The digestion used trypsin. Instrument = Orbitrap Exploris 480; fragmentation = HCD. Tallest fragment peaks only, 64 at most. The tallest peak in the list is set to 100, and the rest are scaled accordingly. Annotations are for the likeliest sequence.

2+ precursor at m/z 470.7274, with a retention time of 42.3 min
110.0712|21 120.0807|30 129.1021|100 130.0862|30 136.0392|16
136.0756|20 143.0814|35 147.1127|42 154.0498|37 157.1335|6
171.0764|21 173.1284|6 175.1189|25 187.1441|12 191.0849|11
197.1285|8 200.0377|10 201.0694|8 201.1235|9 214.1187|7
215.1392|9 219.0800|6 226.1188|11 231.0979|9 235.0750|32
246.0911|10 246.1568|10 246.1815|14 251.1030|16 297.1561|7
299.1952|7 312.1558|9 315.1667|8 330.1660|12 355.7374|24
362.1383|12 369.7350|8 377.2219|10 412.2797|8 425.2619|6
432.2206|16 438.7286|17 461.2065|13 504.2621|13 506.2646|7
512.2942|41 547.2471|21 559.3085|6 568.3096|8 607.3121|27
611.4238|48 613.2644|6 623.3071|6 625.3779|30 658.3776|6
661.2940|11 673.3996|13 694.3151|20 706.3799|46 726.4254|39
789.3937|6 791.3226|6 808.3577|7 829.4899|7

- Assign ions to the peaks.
  y1 at 147.11 | y2 at 246.18 | y3 at 377.22 | y4 at 506.26 | y5 at 607.31 | y6 at 706.38 | b2 at 235.08 | y1-18 at 129.10 | y1-17 at 130.09 | b2-64 at 171.08 | prec-64^2 at 438.73

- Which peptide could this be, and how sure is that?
  SM(+15.99)VTEMVK
Estimated confidence: confident

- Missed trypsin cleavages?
  No site was missed.

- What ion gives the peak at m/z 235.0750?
  m/z 235.0750, ion b2, the first 2 residues (SM), charge 1+.